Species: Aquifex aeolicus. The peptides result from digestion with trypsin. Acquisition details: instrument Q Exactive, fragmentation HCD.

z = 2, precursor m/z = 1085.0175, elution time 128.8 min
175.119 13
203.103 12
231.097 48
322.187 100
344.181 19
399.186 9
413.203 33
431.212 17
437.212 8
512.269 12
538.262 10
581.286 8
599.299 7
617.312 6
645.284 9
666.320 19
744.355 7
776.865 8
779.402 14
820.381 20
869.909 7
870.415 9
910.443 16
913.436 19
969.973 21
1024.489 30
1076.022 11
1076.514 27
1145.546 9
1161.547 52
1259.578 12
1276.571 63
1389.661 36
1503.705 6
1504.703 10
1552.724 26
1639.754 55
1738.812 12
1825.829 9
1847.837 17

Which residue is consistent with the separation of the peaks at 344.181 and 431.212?
The residue mass of serine (S) is 87.032, which matches the gap of 87.031.

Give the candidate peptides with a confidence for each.
TELSVSYIDHNMLQTDFR, probability 99%

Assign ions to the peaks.
y1 at 175.119, a2 at 203.103, b2 at 231.097, y2 at 322.187, b3 at 344.181, b4-H2O at 413.203, b4 at 431.212, y3 at 437.212, b5-H2O at 512.269, y4 at 538.262, y9++ at 581.286, b6-H2O at 599.299, b6 at 617.312, y5 at 666.320, y12++ at 776.865, y6 at 779.402, y13++ at 820.381, y14++ at 869.909, y14++ 13C at 870.415, y7 at 910.443, y15++ at 913.436, y16++ at 969.973, y8 at 1024.489, prec-H2O++ at 1076.022, prec-NH3++ at 1076.514, b10 at 1145.546, y9 at 1161.547, b11 at 1259.578, y10 at 1276.571, y11 at 1389.661, b13 at 1503.705, b13 13C at 1504.703, y12 at 1552.724, y13 at 1639.754, y14 at 1738.812, y15 at 1825.829, b16 at 1847.837

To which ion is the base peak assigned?
mz=322.187; ion=y2; description=the last 2 residues (FR), charge 1+

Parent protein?
Aconitate hydratase A (aco, O67656), residues 57 to 74.

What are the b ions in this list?
b2, b3, b4, b6, b10, b11, b13 and b16.